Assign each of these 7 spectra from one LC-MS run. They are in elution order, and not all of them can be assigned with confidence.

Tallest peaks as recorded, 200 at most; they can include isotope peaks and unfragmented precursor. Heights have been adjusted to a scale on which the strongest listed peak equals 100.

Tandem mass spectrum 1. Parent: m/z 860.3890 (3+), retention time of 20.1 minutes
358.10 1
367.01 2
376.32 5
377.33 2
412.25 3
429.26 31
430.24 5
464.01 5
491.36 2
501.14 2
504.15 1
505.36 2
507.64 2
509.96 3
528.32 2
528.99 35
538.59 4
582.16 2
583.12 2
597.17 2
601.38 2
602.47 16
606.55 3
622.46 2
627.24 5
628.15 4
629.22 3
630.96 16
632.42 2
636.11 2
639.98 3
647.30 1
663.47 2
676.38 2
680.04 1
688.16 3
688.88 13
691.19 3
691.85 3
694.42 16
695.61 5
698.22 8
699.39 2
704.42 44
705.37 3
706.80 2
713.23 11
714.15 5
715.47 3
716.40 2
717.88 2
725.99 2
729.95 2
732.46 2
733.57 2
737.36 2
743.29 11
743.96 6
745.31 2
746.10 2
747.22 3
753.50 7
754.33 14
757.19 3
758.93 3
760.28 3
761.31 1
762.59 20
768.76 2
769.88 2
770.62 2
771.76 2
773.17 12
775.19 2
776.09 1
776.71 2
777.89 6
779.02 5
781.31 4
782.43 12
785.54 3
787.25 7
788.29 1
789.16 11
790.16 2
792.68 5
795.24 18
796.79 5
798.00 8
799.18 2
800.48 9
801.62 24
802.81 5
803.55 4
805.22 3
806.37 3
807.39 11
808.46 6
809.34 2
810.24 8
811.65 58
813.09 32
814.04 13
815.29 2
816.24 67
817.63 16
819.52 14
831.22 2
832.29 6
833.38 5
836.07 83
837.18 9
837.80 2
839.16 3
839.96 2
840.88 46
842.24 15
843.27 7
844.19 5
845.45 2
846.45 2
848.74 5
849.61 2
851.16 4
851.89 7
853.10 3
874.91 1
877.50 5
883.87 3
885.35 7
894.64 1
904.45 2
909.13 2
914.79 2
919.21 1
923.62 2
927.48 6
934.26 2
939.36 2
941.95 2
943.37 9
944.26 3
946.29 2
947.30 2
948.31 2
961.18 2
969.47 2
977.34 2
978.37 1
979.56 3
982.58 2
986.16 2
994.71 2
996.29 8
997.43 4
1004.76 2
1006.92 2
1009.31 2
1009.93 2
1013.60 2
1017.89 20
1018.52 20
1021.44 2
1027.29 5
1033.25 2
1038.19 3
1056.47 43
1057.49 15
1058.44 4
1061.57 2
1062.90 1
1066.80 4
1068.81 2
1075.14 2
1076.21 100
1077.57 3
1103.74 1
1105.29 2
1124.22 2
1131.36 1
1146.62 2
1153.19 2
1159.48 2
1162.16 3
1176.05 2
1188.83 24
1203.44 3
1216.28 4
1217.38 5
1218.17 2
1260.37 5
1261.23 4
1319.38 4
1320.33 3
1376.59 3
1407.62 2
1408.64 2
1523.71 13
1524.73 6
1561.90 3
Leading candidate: (+229.16)-AYYAQTS(+79.97)PQGM(+15.99)PQHPPAPQGQ [secure, 98%]
Peak assignments:
429.26	y4
430.24	y4 isotope
528.99	y10²⁺
602.47	y11²⁺
627.24	b3
630.96	y12²⁺
688.88	b10²⁺
694.42	y7
695.61	y7 isotope
713.23	b11-H3PO4²⁺
743.29	y14²⁺
762.59	b11²⁺
927.48	b6
943.37	b14²⁺ or b15-H3PO4²⁺
1056.47	y10
1057.49	y10 isotope
1076.21	b17²⁺
1188.83	b19²⁺
1376.59	b10
1523.71	b11
1524.73	b11 isotope

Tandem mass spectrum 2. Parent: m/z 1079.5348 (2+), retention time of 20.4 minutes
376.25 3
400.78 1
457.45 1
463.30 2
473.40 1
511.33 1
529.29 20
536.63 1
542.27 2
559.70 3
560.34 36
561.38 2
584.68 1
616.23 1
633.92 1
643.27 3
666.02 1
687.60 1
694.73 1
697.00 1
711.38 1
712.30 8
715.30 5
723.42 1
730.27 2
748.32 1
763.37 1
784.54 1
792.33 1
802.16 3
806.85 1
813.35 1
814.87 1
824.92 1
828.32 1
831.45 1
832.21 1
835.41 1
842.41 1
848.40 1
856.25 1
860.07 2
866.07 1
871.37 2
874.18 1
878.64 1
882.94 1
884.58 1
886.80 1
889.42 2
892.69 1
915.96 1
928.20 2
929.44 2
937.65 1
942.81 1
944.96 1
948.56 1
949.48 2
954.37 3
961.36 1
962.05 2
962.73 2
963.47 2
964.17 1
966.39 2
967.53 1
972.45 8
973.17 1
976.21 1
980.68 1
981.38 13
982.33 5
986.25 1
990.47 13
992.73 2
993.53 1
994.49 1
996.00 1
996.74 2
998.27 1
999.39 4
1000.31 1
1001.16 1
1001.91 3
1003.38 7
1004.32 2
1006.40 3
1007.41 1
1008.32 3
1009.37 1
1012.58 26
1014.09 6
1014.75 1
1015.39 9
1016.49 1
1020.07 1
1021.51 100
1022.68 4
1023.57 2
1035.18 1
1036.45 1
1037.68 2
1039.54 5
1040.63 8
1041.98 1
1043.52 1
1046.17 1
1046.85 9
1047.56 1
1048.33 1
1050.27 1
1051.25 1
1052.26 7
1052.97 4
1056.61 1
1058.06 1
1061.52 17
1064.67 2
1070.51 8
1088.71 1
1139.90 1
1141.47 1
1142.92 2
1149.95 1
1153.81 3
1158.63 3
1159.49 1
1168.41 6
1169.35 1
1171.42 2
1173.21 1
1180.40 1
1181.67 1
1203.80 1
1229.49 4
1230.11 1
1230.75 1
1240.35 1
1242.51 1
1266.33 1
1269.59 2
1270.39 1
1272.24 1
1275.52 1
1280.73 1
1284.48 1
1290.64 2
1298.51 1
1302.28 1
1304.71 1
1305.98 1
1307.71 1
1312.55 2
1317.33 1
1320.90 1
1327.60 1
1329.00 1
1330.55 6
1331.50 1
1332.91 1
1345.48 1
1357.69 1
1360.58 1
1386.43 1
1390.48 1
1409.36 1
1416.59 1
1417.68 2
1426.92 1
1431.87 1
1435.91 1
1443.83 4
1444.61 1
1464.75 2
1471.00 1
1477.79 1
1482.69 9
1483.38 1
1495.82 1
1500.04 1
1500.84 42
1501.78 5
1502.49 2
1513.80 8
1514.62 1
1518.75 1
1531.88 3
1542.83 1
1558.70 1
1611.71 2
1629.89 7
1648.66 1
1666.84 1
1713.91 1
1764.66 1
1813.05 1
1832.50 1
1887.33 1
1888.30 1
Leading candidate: (+229.16)-PSDSVSSTPAATST(+79.97)PSK(+229.16) [probable, 85%]; (+229.16)-PSDSVSSTPAATSTPS(+79.97)K(+229.16) [outside chance, 10%]
Peak assignments for the first candidate:
376.25	y1
529.29	b3
560.34	y3
561.38	y3 isotope
643.27	y4-H3PO4
715.30	b5
871.37	b7-H2O
889.42	b7
929.44	y6
972.45	b8-H2O
990.47	b8
1158.63	b10
1159.49	b10 isotope
1168.41	y9
1169.35	y9 isotope
1229.49	b11
1330.55	b12
1331.50	b12 isotope
1443.83	y12
1500.84	b14-H3PO4
1501.78	b14-H3PO4 isotope
1531.88	y14-H3PO4
1629.89	y14

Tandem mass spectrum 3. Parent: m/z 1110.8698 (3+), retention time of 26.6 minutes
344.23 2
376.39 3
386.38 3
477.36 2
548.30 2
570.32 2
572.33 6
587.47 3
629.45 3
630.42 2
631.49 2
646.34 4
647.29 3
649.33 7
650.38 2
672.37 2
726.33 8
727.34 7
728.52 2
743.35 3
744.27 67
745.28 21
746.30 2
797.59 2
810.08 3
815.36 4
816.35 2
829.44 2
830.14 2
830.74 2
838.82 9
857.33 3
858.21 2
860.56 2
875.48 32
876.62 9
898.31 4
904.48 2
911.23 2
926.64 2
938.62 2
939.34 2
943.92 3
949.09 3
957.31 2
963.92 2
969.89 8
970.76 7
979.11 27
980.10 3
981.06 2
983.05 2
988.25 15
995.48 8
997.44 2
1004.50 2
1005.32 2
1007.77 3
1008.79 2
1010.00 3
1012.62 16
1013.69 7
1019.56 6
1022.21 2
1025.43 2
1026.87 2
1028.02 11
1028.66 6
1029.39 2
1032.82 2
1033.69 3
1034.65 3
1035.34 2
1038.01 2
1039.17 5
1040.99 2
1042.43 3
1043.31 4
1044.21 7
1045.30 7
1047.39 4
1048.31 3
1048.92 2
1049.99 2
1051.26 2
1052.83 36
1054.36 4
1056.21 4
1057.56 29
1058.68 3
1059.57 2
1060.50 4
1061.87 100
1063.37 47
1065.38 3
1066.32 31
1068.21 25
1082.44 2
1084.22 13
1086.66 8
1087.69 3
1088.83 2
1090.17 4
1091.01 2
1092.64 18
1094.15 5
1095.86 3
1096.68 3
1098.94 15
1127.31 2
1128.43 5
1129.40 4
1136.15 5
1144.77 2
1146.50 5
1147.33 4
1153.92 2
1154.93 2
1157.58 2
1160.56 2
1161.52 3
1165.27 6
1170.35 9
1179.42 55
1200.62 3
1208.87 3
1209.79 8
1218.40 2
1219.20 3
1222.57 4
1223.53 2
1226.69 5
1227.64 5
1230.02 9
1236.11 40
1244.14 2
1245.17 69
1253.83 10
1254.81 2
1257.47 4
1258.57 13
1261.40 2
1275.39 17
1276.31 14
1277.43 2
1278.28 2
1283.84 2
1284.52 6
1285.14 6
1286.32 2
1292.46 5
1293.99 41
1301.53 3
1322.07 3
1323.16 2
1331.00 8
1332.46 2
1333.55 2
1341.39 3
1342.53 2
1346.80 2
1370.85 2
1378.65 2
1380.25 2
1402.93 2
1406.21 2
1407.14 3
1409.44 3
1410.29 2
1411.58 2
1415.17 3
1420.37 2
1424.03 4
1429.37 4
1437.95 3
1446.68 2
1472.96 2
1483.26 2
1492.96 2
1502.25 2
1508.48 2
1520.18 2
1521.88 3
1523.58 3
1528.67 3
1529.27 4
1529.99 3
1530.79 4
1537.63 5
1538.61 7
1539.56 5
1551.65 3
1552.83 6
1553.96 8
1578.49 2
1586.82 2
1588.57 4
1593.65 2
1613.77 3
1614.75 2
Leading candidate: (+229.16)-RGEGDAPFSEPGTTSTQRPSS(+79.97)PETATK(+229.16) isolated at M+1 [probable, 90%]; (+229.16)-RGEGDAPFSEPGTTSTQRPS(+79.97)SPETATK(+229.16) isolated at M+1 [outside chance, 5%]
Peak assignments for the first candidate:
477.36	y2
548.30	y3
572.33	b3
649.33	y4
650.38	y4 isotope
726.33	b5-H2O
744.27	b5
745.28	b5 isotope
815.36	b6
875.48	y6
876.62	y6 isotope
979.11	y17-H3PO4²⁺ or y16²⁺
1028.02	y17²⁺
1052.83	b18²⁺
1092.64	y18²⁺
1146.50	b9
1147.33	b9 isotope
1179.42	b21-H3PO4²⁺
1258.57	b10-NH3 or y21²⁺
1275.39	b10
1276.31	b10 isotope
1293.99	y22²⁺
1331.00	y24-H3PO4²⁺
1530.79	b13

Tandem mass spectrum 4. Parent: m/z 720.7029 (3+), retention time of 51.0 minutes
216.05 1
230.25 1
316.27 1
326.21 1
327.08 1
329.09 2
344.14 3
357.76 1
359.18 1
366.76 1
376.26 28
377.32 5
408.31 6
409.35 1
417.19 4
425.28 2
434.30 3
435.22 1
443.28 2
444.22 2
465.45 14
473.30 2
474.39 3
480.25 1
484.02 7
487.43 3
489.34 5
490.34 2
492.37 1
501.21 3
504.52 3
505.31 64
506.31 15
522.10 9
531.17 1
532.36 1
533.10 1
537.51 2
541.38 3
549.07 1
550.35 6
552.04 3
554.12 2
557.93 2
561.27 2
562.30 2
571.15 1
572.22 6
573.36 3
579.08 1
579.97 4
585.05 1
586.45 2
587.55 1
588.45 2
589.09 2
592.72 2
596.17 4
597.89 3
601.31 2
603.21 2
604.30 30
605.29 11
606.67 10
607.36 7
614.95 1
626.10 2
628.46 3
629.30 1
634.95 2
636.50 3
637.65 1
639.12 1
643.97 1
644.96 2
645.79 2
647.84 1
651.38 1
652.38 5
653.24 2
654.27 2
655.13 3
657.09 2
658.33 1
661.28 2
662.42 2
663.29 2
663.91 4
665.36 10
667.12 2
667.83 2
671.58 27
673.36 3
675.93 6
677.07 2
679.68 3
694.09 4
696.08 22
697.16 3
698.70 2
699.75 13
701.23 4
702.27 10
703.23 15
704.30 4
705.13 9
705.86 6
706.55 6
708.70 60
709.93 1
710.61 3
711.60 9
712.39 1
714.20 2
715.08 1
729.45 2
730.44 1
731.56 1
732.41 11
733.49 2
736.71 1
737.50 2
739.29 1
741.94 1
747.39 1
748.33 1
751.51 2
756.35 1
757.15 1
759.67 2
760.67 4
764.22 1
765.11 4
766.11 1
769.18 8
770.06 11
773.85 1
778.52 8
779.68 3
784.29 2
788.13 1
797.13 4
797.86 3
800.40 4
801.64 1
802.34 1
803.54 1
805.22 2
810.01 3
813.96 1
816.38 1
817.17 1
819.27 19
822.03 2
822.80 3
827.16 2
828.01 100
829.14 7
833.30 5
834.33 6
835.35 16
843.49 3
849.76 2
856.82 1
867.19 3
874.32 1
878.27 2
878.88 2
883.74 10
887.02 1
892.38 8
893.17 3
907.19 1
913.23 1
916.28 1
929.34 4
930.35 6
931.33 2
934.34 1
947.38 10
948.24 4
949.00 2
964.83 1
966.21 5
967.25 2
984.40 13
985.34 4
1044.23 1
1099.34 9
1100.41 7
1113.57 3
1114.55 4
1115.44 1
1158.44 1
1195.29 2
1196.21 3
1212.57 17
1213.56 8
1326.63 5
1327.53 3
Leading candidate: (+229.16)-SQAS(+79.97)TTVDINTQVEK(+229.16) isolated at M+1 [uncertain, 60%]; (+229.16)-S(+79.97)QASTTVDINTQVEK(+229.16) isolated at M+1 [outside chance, 35%]
Peak assignments for the first candidate:
376.26	y1
377.32	y1 isotope
501.21	b8-H3PO4²⁺
505.31	y2
506.31	y2 isotope
604.30	y3
605.29	y3 isotope
606.67	b9²⁺
665.36	b11-H3PO4²⁺
732.41	y4
733.49	y4 isotope
778.52	b12²⁺
784.29	b5
828.01	b13²⁺
892.38	b14²⁺
947.38	y6
948.24	y6 isotope
984.40	b7
985.34	b7 isotope
1099.34	b8
1100.41	b8 isotope
1114.55	b9-H3PO4
1115.44	b9-H3PO4 isotope
1212.57	b9
1213.56	b9 isotope
1326.63	b10
1327.53	b10 isotope

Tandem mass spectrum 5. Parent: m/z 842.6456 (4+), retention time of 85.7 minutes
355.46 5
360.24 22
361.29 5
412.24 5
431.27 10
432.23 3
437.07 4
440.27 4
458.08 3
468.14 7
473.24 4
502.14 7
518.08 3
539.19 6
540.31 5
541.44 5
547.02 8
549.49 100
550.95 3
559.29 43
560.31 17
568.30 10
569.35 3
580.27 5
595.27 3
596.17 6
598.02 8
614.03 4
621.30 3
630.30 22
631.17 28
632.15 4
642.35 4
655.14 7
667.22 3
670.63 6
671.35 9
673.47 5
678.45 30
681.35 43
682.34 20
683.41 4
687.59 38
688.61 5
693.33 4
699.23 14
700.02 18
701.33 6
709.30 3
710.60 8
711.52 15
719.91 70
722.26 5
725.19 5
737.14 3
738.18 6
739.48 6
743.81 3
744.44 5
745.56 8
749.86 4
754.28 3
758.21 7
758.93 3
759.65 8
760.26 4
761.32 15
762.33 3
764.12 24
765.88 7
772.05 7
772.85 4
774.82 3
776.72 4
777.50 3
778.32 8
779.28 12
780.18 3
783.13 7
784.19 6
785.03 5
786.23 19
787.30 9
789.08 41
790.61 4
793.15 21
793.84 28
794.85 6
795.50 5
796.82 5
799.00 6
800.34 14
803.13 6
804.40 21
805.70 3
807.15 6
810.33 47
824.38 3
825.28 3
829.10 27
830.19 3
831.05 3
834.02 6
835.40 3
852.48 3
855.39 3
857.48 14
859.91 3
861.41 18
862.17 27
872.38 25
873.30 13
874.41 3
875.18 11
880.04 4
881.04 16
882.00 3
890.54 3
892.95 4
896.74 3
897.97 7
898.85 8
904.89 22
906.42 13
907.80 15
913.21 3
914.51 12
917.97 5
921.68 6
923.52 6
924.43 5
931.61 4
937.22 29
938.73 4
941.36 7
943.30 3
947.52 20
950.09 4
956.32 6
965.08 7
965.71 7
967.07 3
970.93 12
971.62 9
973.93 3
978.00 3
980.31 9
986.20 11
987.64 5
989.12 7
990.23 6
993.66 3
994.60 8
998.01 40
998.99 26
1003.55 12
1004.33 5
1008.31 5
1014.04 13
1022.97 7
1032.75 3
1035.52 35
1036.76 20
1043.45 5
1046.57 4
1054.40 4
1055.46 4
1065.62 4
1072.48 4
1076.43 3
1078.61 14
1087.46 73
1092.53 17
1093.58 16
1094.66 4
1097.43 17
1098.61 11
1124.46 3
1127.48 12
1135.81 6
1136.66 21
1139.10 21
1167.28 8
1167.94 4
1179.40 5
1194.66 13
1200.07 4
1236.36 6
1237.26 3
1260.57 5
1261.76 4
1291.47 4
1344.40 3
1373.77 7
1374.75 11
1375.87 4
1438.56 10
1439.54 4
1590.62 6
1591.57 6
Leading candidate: (+229.16)-PLQLPGAEGPAIS(+79.97)DGEEGGGEPGAGGGAAGAAGAGR [secure, 99%]
Peak assignments:
360.24	y4
361.29	y4 isotope
412.24	a2
431.27	y5
432.23	y5 isotope
440.27	b2
502.14	y6
549.49	y15²⁺
559.29	y7
560.31	y7 isotope
568.30	b3
569.35	b3 isotope
630.30	y8
681.35	b4
682.34	b4 isotope
687.59	b12²⁺
699.23	y19²⁺
701.33	y9
764.12	y20²⁺
835.40	b6
872.38	y12
873.30	y12 isotope
914.51	y23²⁺
998.01	y24²⁺
1035.52	b8
1087.46	b21-H3PO4²⁺
1092.53	b9
1097.43	y15
1098.61	y15 isotope
1373.77	b12

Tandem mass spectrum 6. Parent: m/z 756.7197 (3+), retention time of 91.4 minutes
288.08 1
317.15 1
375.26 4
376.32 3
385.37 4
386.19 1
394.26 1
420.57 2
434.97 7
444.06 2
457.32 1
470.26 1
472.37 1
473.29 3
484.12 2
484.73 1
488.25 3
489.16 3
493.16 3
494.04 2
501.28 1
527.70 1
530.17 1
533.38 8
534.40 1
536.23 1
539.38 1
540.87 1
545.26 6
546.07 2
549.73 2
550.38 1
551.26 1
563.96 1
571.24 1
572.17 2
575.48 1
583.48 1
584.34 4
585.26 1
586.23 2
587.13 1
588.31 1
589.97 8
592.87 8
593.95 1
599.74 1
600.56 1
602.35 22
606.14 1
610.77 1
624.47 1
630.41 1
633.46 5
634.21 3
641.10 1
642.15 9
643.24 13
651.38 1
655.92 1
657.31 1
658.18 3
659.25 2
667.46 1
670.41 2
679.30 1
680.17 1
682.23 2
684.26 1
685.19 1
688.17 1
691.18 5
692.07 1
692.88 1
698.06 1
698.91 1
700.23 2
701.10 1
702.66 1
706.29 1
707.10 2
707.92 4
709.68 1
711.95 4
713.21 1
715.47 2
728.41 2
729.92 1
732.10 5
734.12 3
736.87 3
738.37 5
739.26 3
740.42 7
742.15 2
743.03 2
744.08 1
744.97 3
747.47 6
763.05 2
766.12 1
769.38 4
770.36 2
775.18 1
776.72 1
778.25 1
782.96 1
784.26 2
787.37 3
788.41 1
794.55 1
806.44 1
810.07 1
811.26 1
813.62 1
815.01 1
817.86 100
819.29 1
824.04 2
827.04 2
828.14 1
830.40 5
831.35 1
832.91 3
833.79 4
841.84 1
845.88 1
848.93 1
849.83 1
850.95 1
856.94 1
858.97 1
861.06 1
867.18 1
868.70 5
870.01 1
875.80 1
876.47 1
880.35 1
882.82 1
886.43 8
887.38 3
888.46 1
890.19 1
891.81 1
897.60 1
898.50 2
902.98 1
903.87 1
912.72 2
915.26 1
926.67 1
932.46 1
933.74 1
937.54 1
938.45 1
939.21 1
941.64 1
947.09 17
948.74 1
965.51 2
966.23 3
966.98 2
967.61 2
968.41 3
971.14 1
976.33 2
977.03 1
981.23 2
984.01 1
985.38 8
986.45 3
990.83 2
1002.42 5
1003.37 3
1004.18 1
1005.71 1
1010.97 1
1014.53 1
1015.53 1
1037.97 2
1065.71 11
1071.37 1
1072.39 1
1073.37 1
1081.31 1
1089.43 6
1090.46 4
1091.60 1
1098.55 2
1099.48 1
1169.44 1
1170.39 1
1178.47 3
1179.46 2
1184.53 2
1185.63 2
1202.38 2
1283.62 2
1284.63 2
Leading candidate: (+229.16)-GVAENSVVIS(+79.97)N(+0.98)GDINLSLR isolated at M+1 [probable, 90%]
Peak assignments:
375.26	y3
488.25	y4
586.23	b4
587.13	b4 isotope
592.87	y11-H3PO4²⁺
602.35	y5
670.41	b12-H3PO4²⁺
700.23	b5
701.10	b5 isotope
715.47	y6
769.38	b6-H2O
787.37	b6
788.41	b6 isotope
830.40	y7
831.35	y7 isotope
886.43	b7
947.09	b16²⁺
985.38	b8 or y9-NH3
1002.42	y9
1003.37	y9 isotope
1098.55	b9
1099.48	b9 isotope
1184.53	y11-H3PO4
1185.63	y11-H3PO4 isotope

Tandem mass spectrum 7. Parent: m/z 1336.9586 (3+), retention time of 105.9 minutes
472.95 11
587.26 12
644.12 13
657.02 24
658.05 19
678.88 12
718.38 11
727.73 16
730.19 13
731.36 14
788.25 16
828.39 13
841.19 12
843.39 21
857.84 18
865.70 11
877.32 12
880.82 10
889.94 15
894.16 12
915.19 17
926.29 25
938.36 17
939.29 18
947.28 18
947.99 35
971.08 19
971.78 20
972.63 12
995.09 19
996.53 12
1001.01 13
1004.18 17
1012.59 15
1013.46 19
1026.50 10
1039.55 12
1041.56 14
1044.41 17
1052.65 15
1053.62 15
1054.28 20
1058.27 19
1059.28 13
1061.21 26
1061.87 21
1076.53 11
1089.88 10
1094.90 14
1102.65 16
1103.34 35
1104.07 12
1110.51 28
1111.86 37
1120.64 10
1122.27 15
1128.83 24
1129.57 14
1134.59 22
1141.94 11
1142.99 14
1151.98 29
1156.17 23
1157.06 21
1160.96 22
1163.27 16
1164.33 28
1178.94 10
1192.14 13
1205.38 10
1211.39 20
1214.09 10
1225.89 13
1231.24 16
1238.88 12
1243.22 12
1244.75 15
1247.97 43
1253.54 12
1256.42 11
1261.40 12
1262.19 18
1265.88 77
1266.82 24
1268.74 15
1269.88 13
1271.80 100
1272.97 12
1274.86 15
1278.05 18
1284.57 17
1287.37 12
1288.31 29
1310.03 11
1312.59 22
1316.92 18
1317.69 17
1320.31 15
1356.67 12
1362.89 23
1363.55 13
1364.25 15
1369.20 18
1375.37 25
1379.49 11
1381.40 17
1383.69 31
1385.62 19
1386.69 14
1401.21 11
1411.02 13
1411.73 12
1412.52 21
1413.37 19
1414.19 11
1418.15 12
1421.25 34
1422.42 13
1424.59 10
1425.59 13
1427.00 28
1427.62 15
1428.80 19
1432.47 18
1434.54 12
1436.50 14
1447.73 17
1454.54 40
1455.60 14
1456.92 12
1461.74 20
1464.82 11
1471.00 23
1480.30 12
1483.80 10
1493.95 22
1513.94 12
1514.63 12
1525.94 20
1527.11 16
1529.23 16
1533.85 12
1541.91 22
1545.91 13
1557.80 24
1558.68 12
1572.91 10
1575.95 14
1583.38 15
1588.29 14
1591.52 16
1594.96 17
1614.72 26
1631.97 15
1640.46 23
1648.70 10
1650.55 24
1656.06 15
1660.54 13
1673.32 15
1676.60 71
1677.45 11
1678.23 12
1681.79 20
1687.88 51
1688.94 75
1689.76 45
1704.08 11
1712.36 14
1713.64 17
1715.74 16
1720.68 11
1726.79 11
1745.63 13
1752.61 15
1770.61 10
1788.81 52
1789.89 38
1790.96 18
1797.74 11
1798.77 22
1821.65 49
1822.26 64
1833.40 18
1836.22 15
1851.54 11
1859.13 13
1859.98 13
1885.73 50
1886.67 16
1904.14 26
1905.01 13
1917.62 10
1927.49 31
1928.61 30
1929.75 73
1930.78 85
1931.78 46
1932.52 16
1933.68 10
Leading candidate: (+229.16)-K(+229.16)GS(+79.97)DDDGGDS(+79.97)PVQDIDTPEVDLYQLQVNTLR isolated at M+1 [secure, 98%]
Peak assignments:
843.39	y7
1041.56	b5
1110.51	b16²⁺
1111.86	b17-H3PO4²⁺
1134.59	y9
1160.96	b17²⁺ or b18-H3PO4²⁺
1247.97	y10
1385.62	b9
1386.69	b9 isotope
1454.54	b10-H3PO4
1455.60	b10-H3PO4 isotope
1461.74	y12
1541.91	y27²⁺
1583.38	b24²⁺
1687.88	y14
1788.81	y15
1789.89	y15 isotope
1917.62	b30²⁺

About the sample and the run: Material from Homo sapiens was analysed. Proteins were digested with trypsin. Mass spectrometer: Orbitrap Fusion Lumos. Fragmentation method: CID. Fragments were measured at unit resolution, so match them within 0.5 m/z.